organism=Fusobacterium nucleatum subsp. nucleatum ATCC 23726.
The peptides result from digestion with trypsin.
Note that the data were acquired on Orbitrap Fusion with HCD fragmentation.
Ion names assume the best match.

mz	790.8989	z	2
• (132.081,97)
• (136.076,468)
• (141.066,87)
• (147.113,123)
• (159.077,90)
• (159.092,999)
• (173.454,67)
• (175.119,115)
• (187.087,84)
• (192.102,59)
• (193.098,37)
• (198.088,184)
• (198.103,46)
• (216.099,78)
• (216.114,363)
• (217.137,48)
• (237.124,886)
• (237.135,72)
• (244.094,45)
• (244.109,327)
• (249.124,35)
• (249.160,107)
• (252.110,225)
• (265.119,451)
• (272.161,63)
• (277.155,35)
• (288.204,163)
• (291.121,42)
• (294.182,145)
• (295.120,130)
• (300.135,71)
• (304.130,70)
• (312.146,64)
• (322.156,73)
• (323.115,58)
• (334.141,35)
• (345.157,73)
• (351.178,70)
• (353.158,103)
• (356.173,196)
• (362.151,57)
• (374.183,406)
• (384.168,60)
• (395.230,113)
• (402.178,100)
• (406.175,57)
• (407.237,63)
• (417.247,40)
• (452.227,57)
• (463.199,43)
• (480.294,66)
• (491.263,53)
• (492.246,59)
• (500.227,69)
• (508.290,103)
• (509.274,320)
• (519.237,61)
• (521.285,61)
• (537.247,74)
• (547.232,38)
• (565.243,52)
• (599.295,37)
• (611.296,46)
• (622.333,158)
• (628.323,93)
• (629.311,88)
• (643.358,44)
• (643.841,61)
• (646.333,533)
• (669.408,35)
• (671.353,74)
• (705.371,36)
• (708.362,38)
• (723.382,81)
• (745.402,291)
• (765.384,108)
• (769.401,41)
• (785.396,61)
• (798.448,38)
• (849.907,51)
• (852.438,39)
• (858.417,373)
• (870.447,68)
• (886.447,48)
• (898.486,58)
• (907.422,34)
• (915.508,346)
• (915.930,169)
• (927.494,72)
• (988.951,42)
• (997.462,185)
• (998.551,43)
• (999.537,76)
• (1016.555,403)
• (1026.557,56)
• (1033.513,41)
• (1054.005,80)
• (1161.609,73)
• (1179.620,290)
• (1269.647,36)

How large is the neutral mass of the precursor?
It is 1579.783 Da, since (m/z − 1.00728) × 2 gives that value.

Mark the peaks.
y1 +K at 147.113, y2 +F at 294.182, y3 +T at 395.230, y4 +N at 509.274, y5 +H at 646.333, y6 +V at 745.402, y8 +GI at 915.508, y9 +T at 1016.555, y10 +Y at 1179.620, b2 +GT at 159.077, b3 +G at 216.099, b4 +W at 402.178, b5 +Y at 565.243, y2-17 at 277.155, y4-18 at 491.263, y4-17 at 492.246, y5-18 at 628.323, y5-17 at 629.311, y8-17 at 898.486, y9-18 at 998.551, y9-17 at 999.537, y10-18 at 1161.609, b2-18 at 141.066, b3-18 at 198.088, b4-18 at 384.168, b5-18 at 547.232, a4 at 374.183, a5 at 537.247, int. GW-28 at 216.114, int. YT-28 at 237.124, int. VH at 237.135, int. GW at 244.109, int. TF at 249.124, int. HN at 252.110, int. YT at 265.119, int. TGI at 272.161, int. TGW at 345.157, int. VHN at 351.178, int. HNT at 353.158, int. VHNT at 452.227, int. HNTF at 500.227, imm(Y) at 136.076, imm(W) at 159.092

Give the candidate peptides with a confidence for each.
GTGWYTGIVHNTFK
P(correct): 99%

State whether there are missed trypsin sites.
Count: 0.

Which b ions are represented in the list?
b2, b3, b4 and b5.